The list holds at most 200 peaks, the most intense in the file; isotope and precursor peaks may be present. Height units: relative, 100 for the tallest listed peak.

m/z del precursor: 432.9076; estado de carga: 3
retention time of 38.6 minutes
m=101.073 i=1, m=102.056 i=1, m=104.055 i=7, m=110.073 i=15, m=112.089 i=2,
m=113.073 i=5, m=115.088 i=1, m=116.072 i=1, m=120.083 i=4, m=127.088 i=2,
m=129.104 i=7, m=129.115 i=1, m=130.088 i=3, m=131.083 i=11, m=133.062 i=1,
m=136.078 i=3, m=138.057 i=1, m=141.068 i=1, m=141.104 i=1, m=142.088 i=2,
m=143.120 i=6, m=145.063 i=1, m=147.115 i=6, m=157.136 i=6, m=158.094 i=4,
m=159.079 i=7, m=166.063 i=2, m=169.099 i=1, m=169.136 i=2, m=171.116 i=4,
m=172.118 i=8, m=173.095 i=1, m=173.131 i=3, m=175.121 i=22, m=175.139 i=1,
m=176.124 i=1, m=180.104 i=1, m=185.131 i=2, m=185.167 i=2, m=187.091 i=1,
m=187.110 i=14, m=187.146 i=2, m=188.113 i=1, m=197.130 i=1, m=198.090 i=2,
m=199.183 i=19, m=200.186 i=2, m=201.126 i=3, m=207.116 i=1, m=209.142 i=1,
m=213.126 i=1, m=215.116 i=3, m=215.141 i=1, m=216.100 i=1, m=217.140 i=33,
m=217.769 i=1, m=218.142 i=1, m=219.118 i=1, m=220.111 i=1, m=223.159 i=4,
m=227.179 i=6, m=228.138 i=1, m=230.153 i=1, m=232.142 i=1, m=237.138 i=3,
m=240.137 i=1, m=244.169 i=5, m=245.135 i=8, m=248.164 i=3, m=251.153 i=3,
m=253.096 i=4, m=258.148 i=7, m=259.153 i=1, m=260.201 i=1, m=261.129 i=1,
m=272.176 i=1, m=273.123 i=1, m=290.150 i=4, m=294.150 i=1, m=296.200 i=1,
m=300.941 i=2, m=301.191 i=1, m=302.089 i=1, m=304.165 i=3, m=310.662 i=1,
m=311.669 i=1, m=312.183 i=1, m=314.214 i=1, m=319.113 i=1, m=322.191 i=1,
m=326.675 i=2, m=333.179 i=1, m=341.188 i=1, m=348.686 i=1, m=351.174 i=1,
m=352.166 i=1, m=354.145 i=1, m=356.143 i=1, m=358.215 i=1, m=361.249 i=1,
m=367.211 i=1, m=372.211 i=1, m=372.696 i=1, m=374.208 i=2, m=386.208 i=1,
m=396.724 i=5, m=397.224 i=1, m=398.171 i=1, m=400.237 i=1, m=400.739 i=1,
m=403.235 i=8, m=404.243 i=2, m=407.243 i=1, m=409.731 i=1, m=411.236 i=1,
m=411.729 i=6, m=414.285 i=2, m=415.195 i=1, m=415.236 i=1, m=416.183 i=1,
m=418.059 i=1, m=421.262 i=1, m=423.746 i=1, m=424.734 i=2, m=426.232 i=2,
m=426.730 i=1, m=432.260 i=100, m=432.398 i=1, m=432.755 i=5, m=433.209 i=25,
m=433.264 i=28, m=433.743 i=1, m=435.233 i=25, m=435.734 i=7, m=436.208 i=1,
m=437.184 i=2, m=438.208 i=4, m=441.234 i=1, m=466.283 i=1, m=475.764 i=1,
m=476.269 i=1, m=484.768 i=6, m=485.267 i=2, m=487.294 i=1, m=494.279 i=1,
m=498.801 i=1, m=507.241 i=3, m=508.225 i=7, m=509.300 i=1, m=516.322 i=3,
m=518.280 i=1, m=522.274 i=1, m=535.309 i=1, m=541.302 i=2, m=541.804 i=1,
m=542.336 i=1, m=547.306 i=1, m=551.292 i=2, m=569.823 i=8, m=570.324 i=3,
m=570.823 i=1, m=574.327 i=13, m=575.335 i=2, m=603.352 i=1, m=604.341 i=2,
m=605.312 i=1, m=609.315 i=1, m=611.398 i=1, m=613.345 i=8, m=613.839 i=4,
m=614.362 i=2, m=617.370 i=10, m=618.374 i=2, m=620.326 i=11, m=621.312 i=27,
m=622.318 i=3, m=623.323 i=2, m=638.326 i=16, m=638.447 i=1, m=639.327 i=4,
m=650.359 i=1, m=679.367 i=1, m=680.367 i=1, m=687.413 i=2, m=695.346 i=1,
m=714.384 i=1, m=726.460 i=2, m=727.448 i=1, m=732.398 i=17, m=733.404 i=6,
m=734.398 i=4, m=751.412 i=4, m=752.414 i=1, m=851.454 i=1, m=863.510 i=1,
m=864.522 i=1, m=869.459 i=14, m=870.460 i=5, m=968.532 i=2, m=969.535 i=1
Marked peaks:
110.073 → immonium H
112.089 → immonium R-17
129.115 → immonium R
131.083 → a2
141.068 → b2-18
158.094 → y1-17
159.079 → b2
175.121 → y1
176.124 → y1 13C
198.090 → b3-18
216.100 → b3
240.137 → int. SGL-18
258.148 → int. SGL
259.153 → int. SGL 13C
273.123 → y2-17
290.150 → y2
352.166 → int. VHD
354.145 → int. HDT
386.208 → y3-17
403.235 → y3
404.243 → y3 13C
407.243 → int. GLVH
426.232 → y7-18(2+)
426.730 → y7-18(2+) 13C
435.233 → y7(2+)
435.734 → y7(2+) 13C
475.764 → y8-18(2+)
476.269 → y8-18(2+) 13C
484.768 → y8(2+)
485.267 → y8(2+) 13C
516.322 → y4
547.306 → b6-18
569.823 → y10(2+)
570.324 → y10(2+) 13C
570.823 → y10(2+) 13C2
613.345 → y11(2+)
617.370 → y5
618.374 → y5 13C
714.384 → y6-18
732.398 → y6
733.404 → y6 13C
851.454 → y7-18
869.459 → y7
870.460 → y7 13C
968.532 → y8
969.535 → y8 13C
Rank 1: ASGLVHDTIIDR
ID confidence: 0.99
PTMs: none; Monoisotopic mass: 1295.6834 Da; Precursor mass error: +13.6 ppm; Backbone bonds with an ion: 11 of 11; From protein: DNA-3-methyladenine glycosylase I (RAK27_14895, A0AAW9JWG4); Species: Carnobacterium maltaromaticum; Precursor neutral mass: 1295.701 Da; Order not shown by the fragments: none

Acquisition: Sample details: material: bacterial cells; medium: meat simulation medium; time: exponential growth phase. Protease for the digest: trypsin. MS2 spectra: HCD, acquired on Q Exactive HF-X.